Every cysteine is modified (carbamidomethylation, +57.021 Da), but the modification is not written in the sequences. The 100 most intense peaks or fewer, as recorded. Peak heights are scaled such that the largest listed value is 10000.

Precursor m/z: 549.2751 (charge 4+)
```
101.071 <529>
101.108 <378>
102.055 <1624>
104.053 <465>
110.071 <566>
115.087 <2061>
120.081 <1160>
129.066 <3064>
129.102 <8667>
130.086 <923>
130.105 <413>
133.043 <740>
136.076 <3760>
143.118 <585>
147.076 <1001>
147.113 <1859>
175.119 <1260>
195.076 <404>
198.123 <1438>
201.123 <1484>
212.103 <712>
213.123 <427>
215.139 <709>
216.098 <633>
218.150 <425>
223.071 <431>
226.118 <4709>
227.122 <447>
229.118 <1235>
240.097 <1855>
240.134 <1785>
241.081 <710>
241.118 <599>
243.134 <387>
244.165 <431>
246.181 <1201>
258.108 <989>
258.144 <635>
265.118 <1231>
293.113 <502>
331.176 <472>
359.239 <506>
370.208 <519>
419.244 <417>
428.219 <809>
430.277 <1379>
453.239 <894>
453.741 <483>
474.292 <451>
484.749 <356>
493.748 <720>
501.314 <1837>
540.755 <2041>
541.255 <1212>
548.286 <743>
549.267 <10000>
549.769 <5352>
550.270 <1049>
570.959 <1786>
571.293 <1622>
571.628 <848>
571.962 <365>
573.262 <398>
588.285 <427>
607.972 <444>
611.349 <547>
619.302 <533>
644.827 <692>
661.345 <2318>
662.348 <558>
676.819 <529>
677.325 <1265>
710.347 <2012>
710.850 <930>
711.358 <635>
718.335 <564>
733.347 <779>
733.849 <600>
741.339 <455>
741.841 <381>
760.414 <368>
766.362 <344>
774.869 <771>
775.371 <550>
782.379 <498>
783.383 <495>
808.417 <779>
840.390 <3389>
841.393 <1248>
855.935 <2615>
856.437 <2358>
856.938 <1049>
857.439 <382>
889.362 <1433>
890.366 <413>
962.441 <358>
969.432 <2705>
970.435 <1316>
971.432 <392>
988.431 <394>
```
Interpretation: EQPQPSGKQESGSEIHVEVK via the M+1 peak
Match probability: 0.90
Modified residues: none
Intensity explained: 26%
Backbone bonds with an ion: 6 of 19
Source protein: Proliferation marker protein Ki-67 (MKI67, P46013)
Residues: 553-572
Organism: Homo sapiens
Neutral mass: 2193.071 Da (M+1 peak)
Order not fixed by the main ion series: E1-Q2, P3-Q4, P5-I15, V17-E18
Peak identities: 101.07 -> imm. Q, 101.11 -> imm. K, 102.06 -> a_1, 110.07 -> imm. H, 129.10 -> y_1-H2O, 130.09 -> y_1-NH3, 130.11 -> y_1-H2O M+1, 147.11 -> y_1, 240.10 -> b_2-H2O, 241.08 -> b_2-NH3, 246.18 -> y_2, 258.11 -> b_2, 474.29 -> y_4, 484.75 -> y_18^4, 570.96 -> y_16^3, 571.29 -> y_16^3 M+1, 571.63 -> y_16^3 M+2, 571.96 -> y_16^3 M+3, 611.35 -> y_5, 855.94 -> y_16^2, 856.44 -> y_16^2 M+1, 856.94 -> y_16^2 M+2, 857.44 -> y_16^2 M+3
Another precursor seems to contribute: KGDSNANSDVCAAALR, charge 3, m/z 550.26; its peaks: 175.12 -> y_1, 359.24 -> y_3, 430.28 -> y_4, 501.31 -> y_5, 573.26 -> b_6, 661.35 -> y_6, 760.41 -> y_7, 889.36 -> b_9, 988.43 -> b_10

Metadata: The sample analysed here came from Homo sapiens. Sample conditions: method: strong cation exchange fractionation; extract: strong cation exchange peptide fraction; fraction: SCX fraction 4. The protein sample was treated with trypsin for digestion. Fragmentation technique: HCD.